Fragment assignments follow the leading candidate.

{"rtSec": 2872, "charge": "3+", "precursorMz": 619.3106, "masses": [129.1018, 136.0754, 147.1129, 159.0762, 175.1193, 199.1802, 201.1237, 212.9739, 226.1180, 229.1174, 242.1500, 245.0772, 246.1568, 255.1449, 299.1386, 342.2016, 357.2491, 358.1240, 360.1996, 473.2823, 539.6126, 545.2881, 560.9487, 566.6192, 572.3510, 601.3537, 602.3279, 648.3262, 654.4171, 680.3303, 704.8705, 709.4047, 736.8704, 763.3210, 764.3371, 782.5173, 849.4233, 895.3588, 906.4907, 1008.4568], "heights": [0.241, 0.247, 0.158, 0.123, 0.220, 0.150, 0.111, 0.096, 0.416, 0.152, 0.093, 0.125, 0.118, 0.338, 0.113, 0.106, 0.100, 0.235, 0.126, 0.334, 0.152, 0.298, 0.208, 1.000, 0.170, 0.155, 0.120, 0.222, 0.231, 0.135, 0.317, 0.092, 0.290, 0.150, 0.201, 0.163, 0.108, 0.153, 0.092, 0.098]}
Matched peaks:
| m/z | ion |
|---|---|
| 175.1193 | y1 |
| 360.1996 | y3 |
| 473.2823 | y4 |
| 572.3510 | y5 |
| 709.4047 | y6 |
| 680.3303 | y11(2+) |
| 736.8704 | y12(2+) |
| 849.4233 | y14(2+) |
| 566.6192 | y14(3+) |
| 159.0762 | b2 |
| 906.4907 | y8-64 |
| 648.3262 | y11-64(2+) |
| 704.8705 | y12-64(2+) |
Possible sequences: {"ASPQLM[+15.9949]EIM[+15.9949]NHVLGQR": "very strong, 99%"}
Calculated mass: 1854.9080 Da
Backbone bonds with an ion: 8 of 15
Source protein: Villin-1 (VIL1, Q3SZP7)
Taxon: Bos taurus
Neutral mass: 1854.910 Da
Order not shown by the fragments: A1-S2, P3-Q4, M6-N10, G14-Q15

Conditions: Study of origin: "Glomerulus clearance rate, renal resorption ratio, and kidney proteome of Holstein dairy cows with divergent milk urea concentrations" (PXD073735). The origin of the sample is Bos taurus. Recorded for this sample: strain: German Holstein; material: kidney cortex and medulla; medium: total mixed ration, 15% crude protein. Digested with trypsin. Data were collected on Q Exactive HF.